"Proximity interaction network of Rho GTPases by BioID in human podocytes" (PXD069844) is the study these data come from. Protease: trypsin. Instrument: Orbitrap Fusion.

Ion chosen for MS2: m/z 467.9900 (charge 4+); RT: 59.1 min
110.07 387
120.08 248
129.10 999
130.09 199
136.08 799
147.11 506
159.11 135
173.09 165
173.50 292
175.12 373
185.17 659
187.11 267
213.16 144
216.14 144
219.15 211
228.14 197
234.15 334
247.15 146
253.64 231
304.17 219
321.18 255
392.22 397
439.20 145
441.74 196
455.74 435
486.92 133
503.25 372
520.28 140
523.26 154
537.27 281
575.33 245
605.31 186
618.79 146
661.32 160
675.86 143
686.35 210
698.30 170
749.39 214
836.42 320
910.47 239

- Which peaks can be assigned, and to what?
  110.07  immonium H
129.10  y(1)-H2O
130.09  y(1)-NH3
136.08  immonium Y
147.11  y(1)
185.17  a(2)
213.16  b(2)
216.14  y(2)-H2O
234.15  y(2)
321.18  y(3)
392.22  y(4)
455.74  b(8) 2+
503.25  y(5)-NH3
520.28  y(5)
537.27  b(9) 2+
910.47  b(8)

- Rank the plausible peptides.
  {"VITKDDTHYYIQASSK": "99%"}

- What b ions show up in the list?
  b2, b8 and b9.

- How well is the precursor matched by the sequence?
  The m/z should be 467.9902 in theory, so the error is -0.4 ppm.

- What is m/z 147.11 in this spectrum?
  m/z 147.11, ion y(1), the last residue (K), charge 1+.

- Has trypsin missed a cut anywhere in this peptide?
  Yes, 1; the enzyme did not cut after K4.